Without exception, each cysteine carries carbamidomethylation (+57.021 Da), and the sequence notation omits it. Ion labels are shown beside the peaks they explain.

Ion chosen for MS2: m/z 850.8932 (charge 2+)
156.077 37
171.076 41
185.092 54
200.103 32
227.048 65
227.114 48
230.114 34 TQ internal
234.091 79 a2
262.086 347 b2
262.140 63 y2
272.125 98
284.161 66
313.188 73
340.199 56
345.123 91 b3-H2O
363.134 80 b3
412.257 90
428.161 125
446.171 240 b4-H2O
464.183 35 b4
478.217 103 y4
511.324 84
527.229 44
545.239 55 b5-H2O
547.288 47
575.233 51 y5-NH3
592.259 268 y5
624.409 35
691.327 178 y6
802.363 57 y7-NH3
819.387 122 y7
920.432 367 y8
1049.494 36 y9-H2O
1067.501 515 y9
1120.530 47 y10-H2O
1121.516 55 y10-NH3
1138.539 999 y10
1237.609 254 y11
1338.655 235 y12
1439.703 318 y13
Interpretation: TCTTVAFTQVNSEDK
Posterior probability: 99%
Theoretical neutral mass: 1699.7723 Da
Mass error: -0.3 ppm
Share of listed intensity explained: 82%
Backbone bonds with an ion: 11 of 14
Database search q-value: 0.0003
Order not fixed by the main ion series: T1-C2, S12-E13, D14-K15

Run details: Sample from Mus musculus. Sample conditions: strain: EGFP-SSC cell line; material: spermatogonial stem cell lysate; time: 48 h differentiation co-culture; extract: biotin-streptavidin peptide pull-down, on-bead digest. Cleaved with trypsin. These spectra were measured on Orbitrap Fusion Lumos. The peak lists were processed by MaxQuant, which moves fragments of known charge to their 1+ m/z.